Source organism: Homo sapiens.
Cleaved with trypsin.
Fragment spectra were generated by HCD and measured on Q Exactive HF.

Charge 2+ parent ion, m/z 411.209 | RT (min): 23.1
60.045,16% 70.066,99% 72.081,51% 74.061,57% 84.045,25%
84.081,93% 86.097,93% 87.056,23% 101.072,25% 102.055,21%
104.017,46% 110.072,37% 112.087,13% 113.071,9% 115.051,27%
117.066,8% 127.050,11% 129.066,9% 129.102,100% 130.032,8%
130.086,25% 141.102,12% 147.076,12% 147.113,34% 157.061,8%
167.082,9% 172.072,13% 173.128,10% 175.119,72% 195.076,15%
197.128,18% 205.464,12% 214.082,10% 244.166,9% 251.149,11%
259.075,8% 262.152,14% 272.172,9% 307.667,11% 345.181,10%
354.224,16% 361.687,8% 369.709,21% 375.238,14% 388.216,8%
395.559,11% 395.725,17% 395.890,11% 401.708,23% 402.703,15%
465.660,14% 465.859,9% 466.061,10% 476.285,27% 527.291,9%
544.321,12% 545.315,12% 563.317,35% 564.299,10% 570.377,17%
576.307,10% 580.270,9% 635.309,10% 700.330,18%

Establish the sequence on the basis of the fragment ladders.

Converting the precursor at m/z 411.209 (2+) to neutral mass gives 820.403 Da.

Starting from water plus a proton (19.018), the y series reads from the C-terminus:
y1 175.119: +156.101 = R
y2 262.152: +87.033 = S
y3 375.238: +113.086 = L/I
y4 476.285: +101.047 = T
y5 563.317: +87.032 = S
What is left from the last y ion to MH+: 258.09 = maybe E + E

b series read N-terminus first; origin at a proton (1.007):
b(n) 115.051: +114.044 = maybe N, or G + G
b(n) 172.072: +57.021 = G

Between the cleavages of b 172.072 and y 563.317, by the precursor mass: 87.03 = S

The steps fix <gap 114.044>GSSTLSR, where a mass stands for residues that they leave open. Read L as L or I.

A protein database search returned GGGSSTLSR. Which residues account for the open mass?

The gap of 114.044 is GG, calculated 114.043.
Calculated mass 820.404 Da; observed 820.403 Da.

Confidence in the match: 0.99
Ions assigned: 60.045: imm(S), 74.061: imm(T), 86.097: imm(L/I), 87.056: a2+, 112.087: imm(R-NH3), 115.051: b2+, 172.072: b3+, 175.119: y1+, 262.152: y2+, 345.181: y7-H2O++, 375.238: y3+, 402.703: precursor-NH3++, 476.285: y4+, 563.317: y5+